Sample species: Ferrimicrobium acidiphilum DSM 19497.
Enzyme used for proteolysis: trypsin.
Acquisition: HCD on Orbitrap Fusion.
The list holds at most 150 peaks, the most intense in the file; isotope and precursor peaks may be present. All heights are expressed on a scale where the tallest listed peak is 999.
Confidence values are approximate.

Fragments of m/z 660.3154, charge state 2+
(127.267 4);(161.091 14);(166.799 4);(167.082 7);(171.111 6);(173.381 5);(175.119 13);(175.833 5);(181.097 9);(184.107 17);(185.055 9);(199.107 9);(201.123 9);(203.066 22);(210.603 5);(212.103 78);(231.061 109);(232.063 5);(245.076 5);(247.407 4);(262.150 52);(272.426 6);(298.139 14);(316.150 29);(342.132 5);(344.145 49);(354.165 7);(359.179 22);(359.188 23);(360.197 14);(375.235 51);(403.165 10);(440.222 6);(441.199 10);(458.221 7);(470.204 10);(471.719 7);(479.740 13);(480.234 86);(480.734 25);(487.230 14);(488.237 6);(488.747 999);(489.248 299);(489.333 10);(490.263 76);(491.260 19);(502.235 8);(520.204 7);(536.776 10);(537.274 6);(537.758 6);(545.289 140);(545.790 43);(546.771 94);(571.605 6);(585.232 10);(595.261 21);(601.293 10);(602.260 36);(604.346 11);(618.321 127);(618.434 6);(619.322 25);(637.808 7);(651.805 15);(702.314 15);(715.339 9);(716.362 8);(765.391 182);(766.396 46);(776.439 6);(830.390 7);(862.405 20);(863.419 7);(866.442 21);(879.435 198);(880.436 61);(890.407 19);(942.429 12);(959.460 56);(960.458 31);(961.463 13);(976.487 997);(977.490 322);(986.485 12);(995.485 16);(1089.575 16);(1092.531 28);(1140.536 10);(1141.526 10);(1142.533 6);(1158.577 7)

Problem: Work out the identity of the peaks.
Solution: 175.119 y1; 184.107 internal PN-28; 201.123 internal IS; 203.066 a2; 212.103 internal PN; 231.061 b2; 232.063 b2 M+1; 262.150 y2; 316.150 a3; 344.145 b3; 375.235 y3; 440.222 y7(2+); 441.199 b4; 479.740 y8-18(2+); 480.234 y8-17(2+); 480.734 y8-17(2+) M+1; 487.230 internal PNFQ; 488.237 internal PNFQ M+1; 488.747 y8(2+); 489.248 y8(2+) M+1; 490.263 y4; 536.776 y9-17(2+); 537.274 y9-17(2+) M+1; 545.289 y9(2+); 545.790 y9(2+) M+1; 601.293 y5-17; 602.260 internal PNFQD; 618.321 y5; 619.322 y5 M+1; 651.805 prec-17(2+); 702.314 b6; 715.339 internal PNFQDI; 765.391 y6; 766.396 y6 M+1; 862.405 y7-17; 879.435 y7; 880.436 y7 M+1; 959.460 y8-17; 960.458 y8-17 M+1; 961.463 y8-17 M+2; 976.487 y8; 977.490 y8 M+1; 1089.575 y9

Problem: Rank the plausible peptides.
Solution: DDLPNFQDISR, probability 99%

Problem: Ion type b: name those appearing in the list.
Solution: b2, b3, b4 and b6.

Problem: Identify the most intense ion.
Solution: The peak at m/z 488.747 is assigned to y8(2+), which represents the last 8 residues (PNFQDISR), charge 2+.

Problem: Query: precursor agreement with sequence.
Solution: The m/z should be 660.3149 in theory, so the error is +0.7 ppm.